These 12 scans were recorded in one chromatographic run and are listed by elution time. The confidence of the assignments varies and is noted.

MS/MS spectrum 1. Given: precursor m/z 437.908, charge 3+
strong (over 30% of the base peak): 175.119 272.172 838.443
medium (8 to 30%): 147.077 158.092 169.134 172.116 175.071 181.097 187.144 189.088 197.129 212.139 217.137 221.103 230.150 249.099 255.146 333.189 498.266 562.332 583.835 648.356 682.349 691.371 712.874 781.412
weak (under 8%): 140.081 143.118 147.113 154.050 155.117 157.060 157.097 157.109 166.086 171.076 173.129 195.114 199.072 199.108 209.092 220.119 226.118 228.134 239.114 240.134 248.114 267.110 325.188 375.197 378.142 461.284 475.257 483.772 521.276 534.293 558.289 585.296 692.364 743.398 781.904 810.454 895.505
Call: MLTKFETKSAR
How sure: high, 99%
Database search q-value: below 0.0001
Precursor neutral mass: 1310.702 Da
Peak labels: {"175.119": "y1+", "333.189": "y3+", "461.284": "y4+", "562.332": "y5+", "691.371": "y6+", "838.443": "y7+", "483.772": "y8++", "534.293": "y9++", "157.109": "y1-H2O+", "158.092": "y1-NH3+", "475.257": "y8-NH3++", "217.137": "a2+"}

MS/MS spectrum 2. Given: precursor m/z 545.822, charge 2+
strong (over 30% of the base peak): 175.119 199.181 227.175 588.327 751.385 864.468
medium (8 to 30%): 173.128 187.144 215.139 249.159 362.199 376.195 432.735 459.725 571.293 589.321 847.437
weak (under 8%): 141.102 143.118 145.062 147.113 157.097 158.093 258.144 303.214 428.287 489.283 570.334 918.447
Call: ILIYGNNKR
How sure: high, 99%
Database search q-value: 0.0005
Precursor neutral mass: 1089.629 Da
Peak labels: {"175.119": "y1+", "303.214": "y2+", "588.327": "y5+", "751.385": "y6+", "376.195": "y6++", "864.468": "y7+", "432.735": "y7++", "489.283": "y8++", "227.175": "b2+", "158.093": "y1-NH3+", "571.293": "y5-NH3+", "847.437": "y7-NH3+", "199.181": "a2+"}

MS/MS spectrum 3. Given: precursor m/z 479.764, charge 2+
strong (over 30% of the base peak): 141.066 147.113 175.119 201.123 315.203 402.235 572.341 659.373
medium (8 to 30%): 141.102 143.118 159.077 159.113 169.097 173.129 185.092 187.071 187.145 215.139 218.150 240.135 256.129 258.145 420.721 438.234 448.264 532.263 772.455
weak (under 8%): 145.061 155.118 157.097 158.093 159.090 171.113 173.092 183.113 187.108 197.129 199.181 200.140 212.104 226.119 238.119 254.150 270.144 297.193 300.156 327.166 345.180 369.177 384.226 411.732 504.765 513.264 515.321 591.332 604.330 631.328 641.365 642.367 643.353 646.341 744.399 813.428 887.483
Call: ADLSGISPAK
How sure: high, 99%
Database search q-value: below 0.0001
Precursor neutral mass: 957.513 Da
Peak labels: {"147.113": "y1+", "218.150": "y2+", "315.203": "y3+", "402.235": "y4+", "515.321": "y5+", "572.341": "y6+", "659.373": "y7+", "772.455": "y8+", "887.483": "y9+", "187.071": "b2+", "300.156": "b3+", "200.140": "y2-H2O+", "201.123": "y2-NH3+", "297.193": "y3-H2O+", "384.226": "y4-H2O+", "641.365": "y7-H2O+", "369.177": "b4-H2O+", "159.077": "a2+", "141.102": "int PA-CO", "143.118": "int GI-CO", "145.061": "int SG", "157.097": "int SP-CO", "169.097": "int PA", "171.113": "int GI", "185.092": "int SP", "238.119": "int SPA-H2O", "240.135": "int LSG-H2O", "256.129": "int SPA", "258.145": "int LSG", "345.180": "int SGIS"}

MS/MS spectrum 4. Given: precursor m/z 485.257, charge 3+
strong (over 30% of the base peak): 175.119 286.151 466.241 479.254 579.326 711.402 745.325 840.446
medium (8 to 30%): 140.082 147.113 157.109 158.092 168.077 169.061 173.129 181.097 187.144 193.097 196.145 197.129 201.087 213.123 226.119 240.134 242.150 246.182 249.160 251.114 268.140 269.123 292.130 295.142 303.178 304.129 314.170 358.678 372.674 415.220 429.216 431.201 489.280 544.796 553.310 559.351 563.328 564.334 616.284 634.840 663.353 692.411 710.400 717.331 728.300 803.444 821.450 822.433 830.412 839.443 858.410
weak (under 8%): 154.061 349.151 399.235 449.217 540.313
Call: QGYQRELLYQR
How sure: high, 99%
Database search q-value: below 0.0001
Precursor neutral mass: 1452.749 Da
Peak labels: {"175.119": "y1+", "303.178": "y2+", "466.241": "y3+", "579.326": "y4+", "692.411": "y5+", "821.450": "y6+", "489.280": "y7++", "553.310": "y8++", "634.840": "y9++", "663.353": "y10++", "349.151": "b3+", "157.109": "y1-H2O+", "286.151": "y2-NH3+", "449.217": "y3-NH3+", "803.444": "y6-H2O+", "544.796": "y8-NH3++", "168.077": "b2-H2O+", "169.061": "b2-NH3+", "616.284": "b5-NH3+", "745.325": "b6-NH3+", "372.674": "b6-H2O++", "858.410": "b7-NH3+", "429.216": "b7-H2O++", "158.092": "a2+", "479.254": "parent-H2O+++", "292.130": "int YQ", "399.235": "int REL"}

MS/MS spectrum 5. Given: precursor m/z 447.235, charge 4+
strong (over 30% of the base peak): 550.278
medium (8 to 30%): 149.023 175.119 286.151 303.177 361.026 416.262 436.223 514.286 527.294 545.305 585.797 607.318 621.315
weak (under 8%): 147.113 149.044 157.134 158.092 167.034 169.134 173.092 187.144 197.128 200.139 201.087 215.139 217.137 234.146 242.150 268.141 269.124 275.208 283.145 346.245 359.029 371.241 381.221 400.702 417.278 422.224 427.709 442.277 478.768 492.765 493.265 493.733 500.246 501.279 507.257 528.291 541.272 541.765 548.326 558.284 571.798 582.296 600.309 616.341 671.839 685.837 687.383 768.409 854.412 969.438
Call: LDRDGSRALDAAELQR
How sure: high, 99%
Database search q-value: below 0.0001
Precursor neutral mass: 1784.911 Da
Peak labels: {"175.119": "y1+", "303.177": "y2+", "416.262": "y3+", "545.305": "y4+", "616.341": "y5+", "687.383": "y6+", "558.284": "y15+++", "500.246": "b4+", "400.702": "b7++", "436.223": "b8++", "492.765": "b9++", "550.278": "b10++", "585.797": "b11++", "621.315": "b12++", "685.837": "b13++", "158.092": "y1-NH3+", "286.151": "y2-NH3+", "527.294": "y4-H2O+", "854.412": "b8-NH3+", "427.709": "b8-NH3++", "541.272": "b10-H2O++", "541.765": "b10-NH3++", "173.092": "int AE-CO", "201.087": "int AE", "242.150": "int LQ", "493.265": "b9++ M+1"}

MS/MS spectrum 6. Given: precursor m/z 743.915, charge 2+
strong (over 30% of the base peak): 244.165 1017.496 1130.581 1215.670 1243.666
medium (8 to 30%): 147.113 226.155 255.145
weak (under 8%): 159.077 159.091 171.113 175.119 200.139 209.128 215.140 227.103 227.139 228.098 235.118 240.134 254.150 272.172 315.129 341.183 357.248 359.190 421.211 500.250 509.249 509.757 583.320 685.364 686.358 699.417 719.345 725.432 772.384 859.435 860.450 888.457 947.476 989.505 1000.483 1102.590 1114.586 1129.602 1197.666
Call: ASSSGATRAVEIIPK
How sure: fairly high, 90%
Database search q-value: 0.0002
Precursor neutral mass: 1485.815 Da
Peak labels: {"147.113": "y1+", "244.165": "y2+", "357.248": "y3+", "159.077": "b2+", "888.457": "b10+", "1017.496": "b11+", "509.249": "b11++", "1130.581": "b12+", "1243.666": "b13+", "226.155": "y2-H2O+", "227.139": "y2-NH3+", "228.098": "b3-H2O+", "315.129": "b4-H2O+", "500.250": "b11-H2O++", "989.505": "a11+", "1102.590": "a12+", "1215.670": "a13+", "171.113": "int AV"}

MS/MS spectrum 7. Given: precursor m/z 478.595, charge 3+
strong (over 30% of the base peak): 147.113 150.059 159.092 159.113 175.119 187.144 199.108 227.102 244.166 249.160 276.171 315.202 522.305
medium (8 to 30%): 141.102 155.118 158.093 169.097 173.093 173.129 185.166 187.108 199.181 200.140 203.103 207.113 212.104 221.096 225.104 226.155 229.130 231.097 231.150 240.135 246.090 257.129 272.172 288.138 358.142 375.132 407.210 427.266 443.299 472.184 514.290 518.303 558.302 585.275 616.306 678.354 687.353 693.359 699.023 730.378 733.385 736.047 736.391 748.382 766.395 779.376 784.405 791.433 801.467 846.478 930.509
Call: FKMPEMNLKAPK
How sure: low, 45%
Could also be: FKMPEMNIKAPK (low, 45%)
Precursor neutral mass: 1432.763 Da
Peak labels, assuming the first: {"147.113": "y1+", "244.166": "y2+", "315.202": "y3+", "443.299": "y4+", "801.467": "y7+", "930.509": "y8+", "514.290": "y9++", "276.171": "b2+", "407.210": "b3+", "226.155": "y2-H2O+"}

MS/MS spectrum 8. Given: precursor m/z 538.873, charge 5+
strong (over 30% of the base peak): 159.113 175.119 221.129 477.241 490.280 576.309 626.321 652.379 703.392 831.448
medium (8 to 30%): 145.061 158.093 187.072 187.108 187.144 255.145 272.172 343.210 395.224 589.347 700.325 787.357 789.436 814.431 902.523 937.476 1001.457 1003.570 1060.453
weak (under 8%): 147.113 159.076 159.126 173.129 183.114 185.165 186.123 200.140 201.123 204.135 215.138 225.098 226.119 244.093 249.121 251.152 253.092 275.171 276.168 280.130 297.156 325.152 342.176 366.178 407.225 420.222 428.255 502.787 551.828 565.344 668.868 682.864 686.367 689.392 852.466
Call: SVSGESGERLEDVDQVTLHSYKVR
How sure: fairly high, 90%
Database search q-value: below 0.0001
Precursor neutral mass: 2689.329 Da
Peak labels: {"175.119": "y1+", "565.344": "y4+", "652.379": "y5+", "789.436": "y6+", "395.224": "y6++", "902.523": "y7+", "1003.570": "y8+", "551.828": "y9++", "187.108": "b2+", "158.093": "y1-NH3+", "159.113": "a2+"}

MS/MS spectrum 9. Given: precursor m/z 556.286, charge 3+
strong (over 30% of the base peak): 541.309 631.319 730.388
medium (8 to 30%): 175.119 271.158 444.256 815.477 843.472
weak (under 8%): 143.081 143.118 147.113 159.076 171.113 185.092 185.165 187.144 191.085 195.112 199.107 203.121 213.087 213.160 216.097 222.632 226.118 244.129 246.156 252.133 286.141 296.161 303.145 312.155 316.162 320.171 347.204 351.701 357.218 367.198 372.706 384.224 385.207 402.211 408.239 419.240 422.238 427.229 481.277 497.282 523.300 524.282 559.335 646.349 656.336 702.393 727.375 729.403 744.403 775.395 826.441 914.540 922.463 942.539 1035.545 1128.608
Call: ASMVDKIFEGNTNIK
How sure: fairly high, 90%
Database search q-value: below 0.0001
Precursor neutral mass: 1665.836 Da
Peak labels: {"147.113": "y1+", "646.349": "y6+", "775.395": "y7+", "922.463": "y8+", "1035.545": "y9+", "159.076": "b2+", "631.319": "y11-NH3++", "727.375": "b7-H2O+"}

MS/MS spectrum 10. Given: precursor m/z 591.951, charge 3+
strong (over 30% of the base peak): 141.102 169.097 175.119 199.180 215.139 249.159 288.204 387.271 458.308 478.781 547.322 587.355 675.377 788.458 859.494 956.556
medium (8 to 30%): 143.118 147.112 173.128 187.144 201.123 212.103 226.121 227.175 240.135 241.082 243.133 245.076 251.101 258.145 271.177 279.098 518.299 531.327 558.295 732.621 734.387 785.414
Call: FKLEEDYDM[+15.9949]EAVLR
How sure: high, 99%
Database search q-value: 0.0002
Precursor neutral mass: 1772.831 Da
Peak labels: {"175.119": "y1+", "288.204": "y2+", "387.271": "y3+", "458.308": "y4+", "587.355": "y5+", "734.387": "y6+", "518.299": "b4+", "271.177": "y2-NH3+", "785.414": "y7-CH4SO+"}

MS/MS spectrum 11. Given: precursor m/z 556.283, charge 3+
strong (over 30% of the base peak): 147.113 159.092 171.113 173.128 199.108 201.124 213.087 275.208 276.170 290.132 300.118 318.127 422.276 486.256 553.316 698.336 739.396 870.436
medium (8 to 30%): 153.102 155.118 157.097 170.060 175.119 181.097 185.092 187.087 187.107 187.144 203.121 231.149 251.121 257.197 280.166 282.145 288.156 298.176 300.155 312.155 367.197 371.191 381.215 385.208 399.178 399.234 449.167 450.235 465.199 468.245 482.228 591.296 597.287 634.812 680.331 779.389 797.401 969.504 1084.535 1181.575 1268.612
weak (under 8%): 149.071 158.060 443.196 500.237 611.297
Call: TPTVSPDVMWMFKK
How sure: fairly high, 95%
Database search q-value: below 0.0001
Precursor neutral mass: 1665.827 Da
Peak labels: {"147.113": "y1+", "275.208": "y2+", "422.276": "y3+", "553.316": "y4+", "739.396": "y5+", "870.436": "y6+", "969.504": "y7+", "1084.535": "y8+", "1181.575": "y9+", "591.296": "y9++", "1268.612": "y10+", "634.812": "y10++", "199.108": "b2+", "300.155": "b3+", "486.256": "b5+", "698.336": "b7+", "797.401": "b8+", "257.197": "y2-H2O+", "181.097": "b2-H2O+", "282.145": "b3-H2O+", "381.215": "b4-H2O+", "468.245": "b5-H2O+", "680.331": "b7-H2O+", "779.389": "b8-H2O+", "171.113": "a2+", "157.097": "int SP-CO", "173.128": "int TV-CO", "185.092": "int SP", "187.107": "int VS", "201.124": "int TV", "213.087": "int PD", "276.170": "int FK", "280.166": "int PTV-H2O", "288.156": "int TVS", "290.132": "int MW-CO", "298.176": "int PTV", "300.118": "int SPD", "312.155": "int PDV", "318.127": "int MW", "385.208": "int PTVS", "443.196": "int PDVM", "449.167": "int MWM", "465.199": "int WMF", "597.287": "int PTVSPD", "159.092": "W immonium"}

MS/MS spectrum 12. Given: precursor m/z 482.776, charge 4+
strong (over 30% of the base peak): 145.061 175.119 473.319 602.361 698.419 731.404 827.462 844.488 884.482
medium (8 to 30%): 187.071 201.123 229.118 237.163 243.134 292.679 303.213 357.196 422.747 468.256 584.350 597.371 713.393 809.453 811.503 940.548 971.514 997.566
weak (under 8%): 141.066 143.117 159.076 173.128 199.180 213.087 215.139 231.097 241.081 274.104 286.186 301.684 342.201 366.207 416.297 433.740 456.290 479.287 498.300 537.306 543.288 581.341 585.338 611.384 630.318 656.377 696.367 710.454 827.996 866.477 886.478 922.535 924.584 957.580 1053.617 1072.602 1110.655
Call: SGETVRLIDLLEEGLKR
How sure: high, 99%
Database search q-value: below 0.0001
Precursor neutral mass: 1927.075 Da
Peak labels: {"175.119": "y1+", "303.213": "y2+", "416.297": "y3+", "473.319": "y4+", "237.163": "y4++", "602.361": "y5+", "301.684": "y5++", "731.404": "y6+", "366.207": "y6++", "844.488": "y7+", "422.747": "y7++", "957.580": "y8+", "479.287": "y8++", "1072.602": "y9+", "827.996": "y14++", "145.061": "b2+", "274.104": "b3+", "630.318": "b6+", "971.514": "b9+", "286.186": "y2-NH3+", "456.290": "y4-NH3+", "584.350": "y5-H2O+", "292.679": "y5-H2O++", "713.393": "y6-H2O+", "357.196": "y6-H2O++", "827.462": "y7-NH3+", "940.548": "y8-NH3+", "159.076": "int GE-CO", "173.128": "int TV-CO", "187.071": "int GE", "201.123": "int TV", "213.087": "int ET-H2O", "215.139": "int LE-CO", "229.118": "int ID", "231.097": "int ET", "243.134": "int LE", "342.201": "int LID", "498.300": "int RLID"}

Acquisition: The specimen is from Equus caballus. The study examines systemic proteome changes in early equine pregnancy by comparing blood plasma from pregnant and non-pregnant Thoroughbred mares at day 14 after ovulation. Plasma results were aligned with proteomes of uterine fluid (histotroph) and conceptus yolk sac fluid from 14-day pregnant mares. Proteolysis: trypsin. Fragmentation was carried out by HCD.